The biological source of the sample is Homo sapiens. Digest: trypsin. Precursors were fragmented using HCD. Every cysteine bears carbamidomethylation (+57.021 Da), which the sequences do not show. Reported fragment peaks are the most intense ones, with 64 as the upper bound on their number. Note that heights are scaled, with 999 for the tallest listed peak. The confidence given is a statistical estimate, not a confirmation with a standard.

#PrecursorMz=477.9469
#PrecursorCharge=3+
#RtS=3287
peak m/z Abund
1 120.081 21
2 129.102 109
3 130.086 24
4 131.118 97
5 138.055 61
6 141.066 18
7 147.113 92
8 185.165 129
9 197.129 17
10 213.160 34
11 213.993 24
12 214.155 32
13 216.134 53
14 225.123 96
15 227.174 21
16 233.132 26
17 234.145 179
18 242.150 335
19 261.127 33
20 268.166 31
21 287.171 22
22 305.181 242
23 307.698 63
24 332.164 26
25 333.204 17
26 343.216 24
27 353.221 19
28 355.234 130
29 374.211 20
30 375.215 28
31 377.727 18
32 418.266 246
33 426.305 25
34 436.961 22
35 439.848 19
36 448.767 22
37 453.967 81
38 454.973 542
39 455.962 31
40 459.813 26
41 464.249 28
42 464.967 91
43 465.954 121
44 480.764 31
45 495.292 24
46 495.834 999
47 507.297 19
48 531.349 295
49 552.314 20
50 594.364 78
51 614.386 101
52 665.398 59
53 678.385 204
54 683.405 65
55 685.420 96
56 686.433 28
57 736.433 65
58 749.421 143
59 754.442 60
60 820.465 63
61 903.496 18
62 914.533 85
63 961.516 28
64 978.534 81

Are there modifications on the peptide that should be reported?
Yes. To be listed: oxidation on M9.

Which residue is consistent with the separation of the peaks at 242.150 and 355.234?
Delta = 113.084; match: leucine or isoleucine (L/I) (residue mass 113.084).

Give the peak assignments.
m/z 147.113: y1
m/z 234.145: y2
m/z 305.181: y3
m/z 418.266: y4
m/z 531.349: y5
m/z 678.385: y6
m/z 749.421: y7
m/z 375.215: y7^2
m/z 820.465: y8
m/z 978.534: y10
m/z 242.150: b2
m/z 355.234: b3
m/z 683.405: b7
m/z 754.442: b8
m/z 129.102: y1-H2O
m/z 130.086: y1-NH3
m/z 216.134: y2-H2O
m/z 287.171: y3-H2O
m/z 614.386: y6-CH4SO
m/z 685.420: y7-CH4SO
m/z 343.216: y7-CH4SO^2
m/z 903.496: y9-H2O
m/z 914.533: y10-CH4SO
m/z 480.764: y10-H2O^2
m/z 225.123: b2-NH3
m/z 594.364: b6-H2O
m/z 665.398: b7-H2O
m/z 736.433: b8-H2O
m/z 214.155: a2
m/z 185.165: internal LV-CO
m/z 213.160: internal LV
m/z 227.174: internal LL
m/z 233.132: internal M(+15.99)L-CO
m/z 261.127: internal M(+15.99)L
m/z 332.164: internal AM(+15.99)L
m/z 374.211: internal M(+15.99)LL

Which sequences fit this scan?
LQLVGTAAM(+15.99)LLASK - very high